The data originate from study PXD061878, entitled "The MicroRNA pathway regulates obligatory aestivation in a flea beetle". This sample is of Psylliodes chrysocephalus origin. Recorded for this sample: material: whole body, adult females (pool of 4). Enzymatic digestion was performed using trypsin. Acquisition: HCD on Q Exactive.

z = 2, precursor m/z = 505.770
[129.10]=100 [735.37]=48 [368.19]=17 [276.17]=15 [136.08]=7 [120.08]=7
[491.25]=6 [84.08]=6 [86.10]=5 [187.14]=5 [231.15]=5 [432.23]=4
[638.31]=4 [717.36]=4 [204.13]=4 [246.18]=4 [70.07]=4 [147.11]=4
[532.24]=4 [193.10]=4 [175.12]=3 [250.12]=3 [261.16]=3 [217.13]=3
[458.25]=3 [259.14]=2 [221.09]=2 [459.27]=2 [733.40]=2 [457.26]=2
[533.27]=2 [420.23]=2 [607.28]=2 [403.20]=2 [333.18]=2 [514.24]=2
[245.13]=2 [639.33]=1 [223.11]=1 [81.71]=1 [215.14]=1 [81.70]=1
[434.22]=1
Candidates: {"FKPFGTEGK": "very strong, 99%"}
Modified residues: none
Elemental formula: C48H71N11O13
Matched intensity: 78%
Cleavages seen: 7 of 8
Measured neutral mass: 1009.525 Da
Annotation: 147.11 (y1); 204.13 (y2); 434.22 (y4); 491.25 (y5); 638.31 (y6); 735.37 (y7); 368.19 (y7 2+); 432.23 (y8 2+); 276.17 (b2); 129.10 (y1-H2O); 717.36 (y7-H2O); 259.14 (b2-NH3); 217.13 (PF-CO internal); 245.13 (PF internal); 532.24 (PFGTE internal); 70.07 (imm P); 84.08 (imm K-NH3); 120.08 (imm F)